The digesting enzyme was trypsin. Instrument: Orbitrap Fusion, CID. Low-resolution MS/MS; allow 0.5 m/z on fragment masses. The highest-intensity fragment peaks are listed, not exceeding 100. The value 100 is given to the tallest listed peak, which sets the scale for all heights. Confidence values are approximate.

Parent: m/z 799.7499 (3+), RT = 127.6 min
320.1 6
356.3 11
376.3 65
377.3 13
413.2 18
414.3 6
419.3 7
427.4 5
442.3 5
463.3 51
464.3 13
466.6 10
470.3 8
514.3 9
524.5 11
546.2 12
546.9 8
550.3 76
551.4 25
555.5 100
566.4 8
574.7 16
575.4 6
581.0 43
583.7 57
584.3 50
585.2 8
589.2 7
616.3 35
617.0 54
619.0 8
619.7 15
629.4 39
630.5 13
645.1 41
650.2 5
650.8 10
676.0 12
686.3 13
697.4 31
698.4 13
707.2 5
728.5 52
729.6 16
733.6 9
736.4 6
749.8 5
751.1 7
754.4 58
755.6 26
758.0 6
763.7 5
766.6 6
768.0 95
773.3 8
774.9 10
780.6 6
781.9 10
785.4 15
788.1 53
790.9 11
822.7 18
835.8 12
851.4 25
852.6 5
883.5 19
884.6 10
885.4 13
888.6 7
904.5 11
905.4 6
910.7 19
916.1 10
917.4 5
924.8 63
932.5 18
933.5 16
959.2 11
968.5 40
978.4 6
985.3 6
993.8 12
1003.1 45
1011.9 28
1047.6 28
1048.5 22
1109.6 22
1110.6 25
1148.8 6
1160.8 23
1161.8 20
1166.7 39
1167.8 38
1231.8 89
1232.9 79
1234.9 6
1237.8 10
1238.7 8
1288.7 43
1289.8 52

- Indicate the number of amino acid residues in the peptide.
  A total of 19 residues.

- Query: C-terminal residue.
  K, that is, lysine.

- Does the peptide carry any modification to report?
  Yes; a TMT 6/10/11-plex tag on the N-terminus and a TMT 6/10/11-plex tag on K19.

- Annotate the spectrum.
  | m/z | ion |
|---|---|
| 376.3 | y1 +K(+229.16) |
| 463.3 | y2 +S |
| 550.3 | y3 +S |
| 697.4 | y4 +F |
| 754.4 | y5 +G |
| 883.5 | y6 +E |
| 442.3 | y6^2 |
| 1109.6 | y8 +PE |
| 555.5 | y8^2 |
| 1166.7 | y9 +G |
| 583.7 | y9^2 |
| 1237.8 | y10 +A |
| 619.7 | y10^2 |
| 676.0 | y11^2 +L |
| 733.6 | y12^2 +D |
| 629.4 | b4 |
| 728.5 | b5 +V |
| 785.4 | b6 +G |
| 932.5 | b7 +F |
| 1047.6 | b8 +D |
| 1160.8 | b9 +L |
| 581.0 | b9^2 |
| 1231.8 | b10 +A |
| 616.3 | b10^2 |
| 1288.7 | b11 +G |
| 645.1 | b11^2 |
| 758.0 | b13^2 +PE |
| 822.7 | b14^2 +E |
| 924.8 | b16^2 +GF |
| 736.4 | y5-H2O |
| 959.2 | b17-H2O^2 |
| 904.5 | a7 |
| 377.3 | y1 13C |
| 464.3 | y2 13C |
| 551.4 | y3 13C |
| 630.5 | b4 13C |
| 698.4 | y4 13C |
| 729.6 | b5 13C |
| 755.6 | y5 13C |
| 884.6 | y6 13C |
| 1048.5 | b8 13C |
| 1161.8 | b9 13C |
| 1232.9 | b10 13C |
| 1238.7 | y10 13C |

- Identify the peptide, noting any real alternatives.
  (+229.16)-DQGVVGFDLAGPEEGFSSK(+229.16) (prob. 99%)